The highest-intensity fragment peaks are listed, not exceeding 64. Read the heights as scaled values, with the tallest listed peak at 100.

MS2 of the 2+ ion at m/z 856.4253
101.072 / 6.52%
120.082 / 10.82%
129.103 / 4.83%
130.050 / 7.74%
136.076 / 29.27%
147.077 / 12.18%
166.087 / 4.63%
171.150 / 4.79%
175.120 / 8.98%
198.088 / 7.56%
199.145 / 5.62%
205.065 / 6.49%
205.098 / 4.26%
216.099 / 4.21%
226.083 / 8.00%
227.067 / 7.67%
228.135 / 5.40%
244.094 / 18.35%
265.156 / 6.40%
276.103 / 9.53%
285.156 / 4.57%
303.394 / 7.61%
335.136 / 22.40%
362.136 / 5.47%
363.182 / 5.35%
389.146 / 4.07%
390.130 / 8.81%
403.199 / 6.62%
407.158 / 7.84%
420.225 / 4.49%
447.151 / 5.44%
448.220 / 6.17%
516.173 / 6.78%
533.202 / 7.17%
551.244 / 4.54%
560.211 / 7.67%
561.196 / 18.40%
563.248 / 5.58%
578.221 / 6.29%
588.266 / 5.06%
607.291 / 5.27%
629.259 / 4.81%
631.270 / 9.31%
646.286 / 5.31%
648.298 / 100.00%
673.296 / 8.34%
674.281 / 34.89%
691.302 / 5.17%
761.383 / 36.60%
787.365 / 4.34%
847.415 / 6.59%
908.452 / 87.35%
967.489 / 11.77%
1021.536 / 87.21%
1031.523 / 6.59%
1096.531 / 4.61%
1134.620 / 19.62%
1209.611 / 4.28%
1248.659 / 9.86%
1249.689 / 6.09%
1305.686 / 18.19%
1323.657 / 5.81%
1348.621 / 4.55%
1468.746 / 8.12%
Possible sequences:
1) QDYGNIIFLPGMMGR (confident, 99%)
Modifications: none
Chemical formula: C76H118N20O21S2
Theoretical neutral mass: 1710.8222 Da
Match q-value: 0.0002
Protein: Probable cytochrome P450 12a5, mitochondrial (Cyp12a5, Q9VE01)
Species: Drosophila melanogaster
Observed mass: 1710.836 Da
Peak labels: {"175.120": "y1", "363.182": "y3", "551.244": "y5", "648.298": "y6", "761.383": "y7", "908.452": "y8", "1021.536": "y9", "1134.620": "y10", "1248.659": "y11", "1305.686": "y12", "1468.746": "y13", "244.094": "b2", "407.158": "b3", "578.221": "b5", "691.302": "b6", "631.270": "y6-17", "226.083": "b2-18", "227.067": "b2-17", "389.146": "b3-18", "390.130": "b3-17", "447.151": "b4-17", "560.211": "b5-18", "561.196": "b5-17", "673.296": "b6-18", "674.281": "b6-17", "787.365": "b7-17", "101.072": "a1", "216.099": "a2", "847.415": "parent-18^2+", "228.135": "int NI", "285.156": "int GNI", "335.136": "int YGN", "448.220": "int YGNI", "120.082": "immonium F", "136.076": "immonium Y"}

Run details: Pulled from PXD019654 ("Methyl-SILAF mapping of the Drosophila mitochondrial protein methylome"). The sample analysed here came from Drosophila melanogaster. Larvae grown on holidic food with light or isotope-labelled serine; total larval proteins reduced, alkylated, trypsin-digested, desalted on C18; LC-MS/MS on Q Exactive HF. The proteins were cleaved with trypsin. Fragmentation mode: HCD.